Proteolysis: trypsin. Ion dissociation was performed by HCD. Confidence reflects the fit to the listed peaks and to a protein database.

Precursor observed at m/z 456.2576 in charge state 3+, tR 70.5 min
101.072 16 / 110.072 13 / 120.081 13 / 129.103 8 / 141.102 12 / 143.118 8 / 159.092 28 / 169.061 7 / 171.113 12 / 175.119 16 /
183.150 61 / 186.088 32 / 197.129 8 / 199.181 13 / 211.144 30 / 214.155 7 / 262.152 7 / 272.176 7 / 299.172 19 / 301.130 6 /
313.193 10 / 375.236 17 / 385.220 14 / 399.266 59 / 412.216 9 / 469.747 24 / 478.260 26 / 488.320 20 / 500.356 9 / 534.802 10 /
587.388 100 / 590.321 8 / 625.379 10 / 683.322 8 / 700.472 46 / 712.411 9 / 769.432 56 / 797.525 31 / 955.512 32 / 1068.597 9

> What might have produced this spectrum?
LGQLWGSHLLSR
Estimated confidence: very high

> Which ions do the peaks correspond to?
{"imm Q": 101.072, "imm H": 110.072, "a2": 143.118, "imm W": 159.092, "b2": 171.113, "y1": 175.119, "int(GQ)": 186.088, "y2": 262.152, "b3": 299.172, "y5 2+": 313.193, "y3": 375.236, "y7 2+": 385.220, "y8-NH3 2+": 469.747, "y8 2+": 478.260, "y4": 488.320, "y9 2+": 534.802, "y10-NH3 2+": 590.321, "y5": 625.379, "y6": 712.411, "y7": 769.432, "y8": 955.512, "y9": 1068.597}

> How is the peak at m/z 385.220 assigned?
The peak at m/z 385.220 is assigned to y7 2+, which represents the last 7 residues (GSHLLSR), charge 2+.

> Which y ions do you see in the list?
y1, y2, y3, y4, y5, y6, y7, y8 and y9.